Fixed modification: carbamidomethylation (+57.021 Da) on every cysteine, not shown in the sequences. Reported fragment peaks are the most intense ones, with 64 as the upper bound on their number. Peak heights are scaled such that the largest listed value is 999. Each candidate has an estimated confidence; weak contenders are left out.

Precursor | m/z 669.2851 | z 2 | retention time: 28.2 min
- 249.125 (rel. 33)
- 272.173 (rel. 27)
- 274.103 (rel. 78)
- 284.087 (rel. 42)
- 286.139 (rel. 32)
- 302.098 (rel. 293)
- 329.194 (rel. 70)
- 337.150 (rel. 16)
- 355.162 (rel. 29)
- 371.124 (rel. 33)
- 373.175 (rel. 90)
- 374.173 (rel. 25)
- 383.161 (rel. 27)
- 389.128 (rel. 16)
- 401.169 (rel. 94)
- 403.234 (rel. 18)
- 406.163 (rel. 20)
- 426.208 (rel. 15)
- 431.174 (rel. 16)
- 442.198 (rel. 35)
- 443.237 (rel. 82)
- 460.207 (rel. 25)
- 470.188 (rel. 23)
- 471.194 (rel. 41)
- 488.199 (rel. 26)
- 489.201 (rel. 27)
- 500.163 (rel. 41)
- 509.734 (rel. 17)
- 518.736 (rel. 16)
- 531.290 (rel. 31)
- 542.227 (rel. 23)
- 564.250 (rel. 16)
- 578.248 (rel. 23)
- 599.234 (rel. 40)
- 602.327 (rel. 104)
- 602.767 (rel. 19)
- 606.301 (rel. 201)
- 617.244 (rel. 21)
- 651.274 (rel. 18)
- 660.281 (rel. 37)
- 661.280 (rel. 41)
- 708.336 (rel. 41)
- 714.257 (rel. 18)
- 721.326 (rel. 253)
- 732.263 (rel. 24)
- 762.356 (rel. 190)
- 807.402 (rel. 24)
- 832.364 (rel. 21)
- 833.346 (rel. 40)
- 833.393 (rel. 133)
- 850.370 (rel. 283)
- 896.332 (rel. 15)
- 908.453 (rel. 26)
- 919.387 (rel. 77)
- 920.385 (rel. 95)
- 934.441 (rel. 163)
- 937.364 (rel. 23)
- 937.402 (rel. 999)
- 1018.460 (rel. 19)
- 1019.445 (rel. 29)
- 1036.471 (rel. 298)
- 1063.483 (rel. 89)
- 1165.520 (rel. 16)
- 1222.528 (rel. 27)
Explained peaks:
mz,ion
272.173,y2
274.103,a3
284.087,b3-H2O
286.139,internal-GEV
302.098,b3
329.194,y3
373.175,a4
383.161,b4-H2O
401.169,b4
426.208,y4-NH3
443.237,y4
460.207,y8-H2O^2
470.188,b5-H2O
488.199,b5
509.734,y9-H2O^2
518.736,y9^2
599.234,b6-H2O
602.767,y11-H2O^2
606.301,y5
617.244,b6
660.281,precursor-H2O^2
714.257,b7-H2O
721.326,y6
732.263,b7
832.364,y7-H2O
833.346,y7-NH3
850.370,y7
919.387,y8-H2O
920.385,y8-NH3
937.402,y8
1018.460,y9-H2O
1019.445,y9-NH3
1036.471,y9
1165.520,y10
1222.528,y11
Possible peptides: {"N[+0.9840]GEVSEDYNGPR": "99%"}
Modified residues: deamidation on N1 | Formula: C54H80N16O24 | Calculated monoisotopic mass: 1336.5531 Da | Precursor error: +1.9 ppm | Intensity explained: 73% | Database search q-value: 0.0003 | Observed mass: 1336.556 Da | Residues the ladder does not order: P11-R12

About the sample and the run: Organism: Adineta vaga. Sample conditions: material: whole animal soluble protein extract. Proteins were digested with trypsin. Instrument for these spectra: timsTOF Pro.